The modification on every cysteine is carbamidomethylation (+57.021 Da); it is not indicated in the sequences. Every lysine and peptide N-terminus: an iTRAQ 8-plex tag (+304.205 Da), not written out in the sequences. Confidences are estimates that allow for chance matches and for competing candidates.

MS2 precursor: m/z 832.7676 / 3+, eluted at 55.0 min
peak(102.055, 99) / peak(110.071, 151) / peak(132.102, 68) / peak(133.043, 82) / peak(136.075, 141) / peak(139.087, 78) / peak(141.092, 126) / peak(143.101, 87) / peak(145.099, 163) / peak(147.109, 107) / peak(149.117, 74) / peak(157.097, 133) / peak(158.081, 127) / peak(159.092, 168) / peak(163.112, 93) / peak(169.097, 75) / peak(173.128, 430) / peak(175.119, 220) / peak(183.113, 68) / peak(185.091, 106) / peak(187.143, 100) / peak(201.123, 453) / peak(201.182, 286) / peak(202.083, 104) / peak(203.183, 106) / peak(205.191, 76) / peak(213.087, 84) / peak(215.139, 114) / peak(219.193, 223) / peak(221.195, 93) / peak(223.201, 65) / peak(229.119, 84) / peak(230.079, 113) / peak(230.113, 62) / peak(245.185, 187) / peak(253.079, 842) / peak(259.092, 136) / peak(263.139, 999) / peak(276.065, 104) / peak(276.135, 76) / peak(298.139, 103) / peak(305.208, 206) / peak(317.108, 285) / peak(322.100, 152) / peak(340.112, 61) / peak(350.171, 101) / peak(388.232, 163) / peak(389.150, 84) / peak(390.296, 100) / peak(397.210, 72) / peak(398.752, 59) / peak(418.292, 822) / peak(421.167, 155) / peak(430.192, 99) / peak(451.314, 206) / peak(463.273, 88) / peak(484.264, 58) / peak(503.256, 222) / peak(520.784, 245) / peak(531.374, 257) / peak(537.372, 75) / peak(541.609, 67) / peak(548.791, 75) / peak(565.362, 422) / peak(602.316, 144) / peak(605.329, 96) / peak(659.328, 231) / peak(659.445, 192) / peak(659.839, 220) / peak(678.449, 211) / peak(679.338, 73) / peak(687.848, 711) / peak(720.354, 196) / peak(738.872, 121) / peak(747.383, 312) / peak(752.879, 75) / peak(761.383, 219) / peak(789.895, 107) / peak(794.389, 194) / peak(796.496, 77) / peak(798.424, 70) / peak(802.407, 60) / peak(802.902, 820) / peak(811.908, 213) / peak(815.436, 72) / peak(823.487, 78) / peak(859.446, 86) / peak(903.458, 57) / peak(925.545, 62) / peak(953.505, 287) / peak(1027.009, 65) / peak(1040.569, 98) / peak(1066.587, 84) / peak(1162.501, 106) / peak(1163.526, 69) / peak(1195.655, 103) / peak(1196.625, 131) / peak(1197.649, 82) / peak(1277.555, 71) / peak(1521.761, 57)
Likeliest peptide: IIQHEDYNGFTISNDISLL - 50% or IIQHEDYNGFTLSNDISLL - 50%
The sequence fits with Ile and with Leu.
Measured neutral mass: 2495.281 Da
What each peak is for the leading candidate: 132.102 is y1 | 245.185 is y2 | 418.292 is b1 | 531.374 is b2 | 659.445 is b3 | 796.496 is b4 | 398.752 is b4^2 | 925.545 is b5 | 463.273 is b5^2 | 1040.569 is b6 | 520.784 is b6^2 | 602.316 is b7^2 | 659.328 is b8^2 | 687.848 is b9^2 | 1521.761 is b10 | 761.383 is b10^2 | 811.908 is b11^2 | 679.338 is b9-NH3^2 | 752.879 is b10-NH3^2 | 802.902 is b11-H2O^2 | 859.446 is b12-H2O^2 | 903.458 is b13-NH3^2 | 390.296 is a1 | 317.108 is int. SND | 430.192 is int. ISND | 102.055 is Imm-E | 110.071 is Imm-H | 136.075 is Imm-Y

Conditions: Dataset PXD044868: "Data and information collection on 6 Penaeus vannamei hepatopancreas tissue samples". Sample from Penaeus vannamei. Sample conditions: material: hepatopancreas; treatment: white spot syndrome virus infection; time: 12 h post infection. Digestion enzyme: trypsin. Instrument = Q Exactive HF.